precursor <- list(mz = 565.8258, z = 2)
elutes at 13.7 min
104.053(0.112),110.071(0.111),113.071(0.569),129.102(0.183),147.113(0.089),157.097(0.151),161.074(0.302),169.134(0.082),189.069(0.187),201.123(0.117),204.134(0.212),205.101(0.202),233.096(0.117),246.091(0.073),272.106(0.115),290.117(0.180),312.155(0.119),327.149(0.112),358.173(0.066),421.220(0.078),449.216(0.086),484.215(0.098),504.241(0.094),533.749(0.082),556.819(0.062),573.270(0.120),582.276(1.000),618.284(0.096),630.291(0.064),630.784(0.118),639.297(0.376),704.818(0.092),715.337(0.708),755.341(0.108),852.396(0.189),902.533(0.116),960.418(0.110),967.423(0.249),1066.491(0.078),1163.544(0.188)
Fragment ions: y1-18 129.10; y1 147.11; a2 201.12; b3-18 312.16; p-18^2+ 556.82; y8 902.53
Possible identities: {"EVTDQGIKIK": "60%"}
Neutral mass: 1129.637 Da
Probably co-isolated: GMTMNPVDHPNGGGEGK (3+), giving b2 189.07; y2 204.13; b3 290.12; y6 504.24; y7 618.28; y8 715.34; y9 852.40; y10 967.42; y11 1066.49; y12 1163.54

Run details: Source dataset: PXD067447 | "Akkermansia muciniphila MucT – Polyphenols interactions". The sample derives from Akkermansia muciniphila ATCC BAA-835. Sample conditions: strain: MucT (ATCC BAA-835); material: cells; medium: basal medium; treatment: vehicle control; time: 12 h. The protease here was trypsin. Tandem mass spectra were obtained on Orbitrap Exploris 480 by means of HCD fragmentation.